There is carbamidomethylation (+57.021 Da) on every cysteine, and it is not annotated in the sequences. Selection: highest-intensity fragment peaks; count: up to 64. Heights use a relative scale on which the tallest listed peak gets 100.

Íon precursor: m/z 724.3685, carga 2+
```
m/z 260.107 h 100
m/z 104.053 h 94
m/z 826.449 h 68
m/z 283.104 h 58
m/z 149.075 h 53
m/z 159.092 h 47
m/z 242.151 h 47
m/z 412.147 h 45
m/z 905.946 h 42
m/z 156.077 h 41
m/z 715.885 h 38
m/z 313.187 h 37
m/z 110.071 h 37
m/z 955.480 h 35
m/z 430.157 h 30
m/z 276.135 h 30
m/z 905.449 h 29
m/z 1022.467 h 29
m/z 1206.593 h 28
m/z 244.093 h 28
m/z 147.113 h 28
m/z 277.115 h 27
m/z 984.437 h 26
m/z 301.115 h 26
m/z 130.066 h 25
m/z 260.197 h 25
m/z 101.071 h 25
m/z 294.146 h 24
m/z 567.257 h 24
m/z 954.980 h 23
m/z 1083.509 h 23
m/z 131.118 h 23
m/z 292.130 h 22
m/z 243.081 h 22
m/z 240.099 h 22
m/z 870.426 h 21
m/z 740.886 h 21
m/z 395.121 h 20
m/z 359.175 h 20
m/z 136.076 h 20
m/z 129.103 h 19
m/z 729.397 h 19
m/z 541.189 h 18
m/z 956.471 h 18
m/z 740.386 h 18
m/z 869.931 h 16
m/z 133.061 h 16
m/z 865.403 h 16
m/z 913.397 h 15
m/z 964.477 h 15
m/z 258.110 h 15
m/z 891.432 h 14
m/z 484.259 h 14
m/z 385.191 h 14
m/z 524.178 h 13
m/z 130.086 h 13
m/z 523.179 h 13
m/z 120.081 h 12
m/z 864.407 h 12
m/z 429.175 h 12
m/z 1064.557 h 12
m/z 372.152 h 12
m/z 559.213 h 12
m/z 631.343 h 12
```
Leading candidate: LQAIMEMGAVAADK (good)
Mods: none | Chemical formula: C61H106N16O20S2 | Precursor mass error: +0.9 ppm | Cleavages seen: 6 of 13 | Protein: BAG family molecular chaperone regulator 3 (BAG3, O95817) | Taxon: Homo sapiens | Precursor neutral mass: 1446.722 Da | Specificity: one end was not made by the enzyme | Order not shown by the fragments: L1-Q2, E6-M7, G8-D13
Peaks accounted for: 101.07 = immonium Q | 104.05 = immonium M | 129.10 = y1-H2O | 130.09 = y1-NH3 | 147.11 = y1 | 242.15 = b2 | 313.19 = b3 | 631.34 = y7 | 891.43 = y9 | 1022.47 = y10 | 1206.59 = y12

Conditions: Organism(s): Homo sapiens. Experimental condition: strain: HEK293; material: cells; genotype: BAG3-FLAG + CaMKIIδ(D-S)-Myc overexpression; extract: anti-FLAG immunoprecipitate, BAG3 gel band, trypsin digest. The sample was digested using trypsin. MS2 spectra: HCD, acquired on Q Exactive.